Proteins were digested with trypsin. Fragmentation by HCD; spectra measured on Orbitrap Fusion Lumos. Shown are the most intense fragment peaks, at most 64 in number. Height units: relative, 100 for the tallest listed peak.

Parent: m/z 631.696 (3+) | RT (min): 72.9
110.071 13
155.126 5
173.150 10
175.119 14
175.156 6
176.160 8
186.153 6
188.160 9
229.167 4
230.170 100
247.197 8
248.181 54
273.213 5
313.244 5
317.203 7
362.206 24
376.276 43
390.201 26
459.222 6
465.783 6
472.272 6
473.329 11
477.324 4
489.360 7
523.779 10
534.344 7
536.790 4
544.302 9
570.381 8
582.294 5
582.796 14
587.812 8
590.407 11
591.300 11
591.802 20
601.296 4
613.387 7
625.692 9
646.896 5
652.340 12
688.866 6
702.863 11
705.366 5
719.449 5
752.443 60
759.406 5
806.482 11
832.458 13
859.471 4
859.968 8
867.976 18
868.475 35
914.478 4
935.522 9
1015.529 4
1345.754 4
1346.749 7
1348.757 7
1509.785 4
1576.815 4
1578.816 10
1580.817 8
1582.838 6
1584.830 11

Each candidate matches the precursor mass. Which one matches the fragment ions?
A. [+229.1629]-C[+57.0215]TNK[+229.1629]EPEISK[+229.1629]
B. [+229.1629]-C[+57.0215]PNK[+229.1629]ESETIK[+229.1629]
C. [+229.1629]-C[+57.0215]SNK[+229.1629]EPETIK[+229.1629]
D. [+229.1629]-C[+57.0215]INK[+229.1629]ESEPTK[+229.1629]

B

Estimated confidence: very high
Peak labels: {"whole tag": 230.170, "y9++": 752.443, "y1": 376.276, "b1": 390.201, "a1": 362.206, "b7++": 652.340, "b8++": 702.863, "y5": 806.482, "y3": 590.407, "b5++": 544.302, "y6": 935.522, "parent-H2O+++": 625.692, "b6++": 587.812, "y2": 489.360, "b9++": 759.406, "y7++": 646.896, "y4": 719.449, "b3": 601.296, "internal PNK[+229.1629]ESE": 914.478}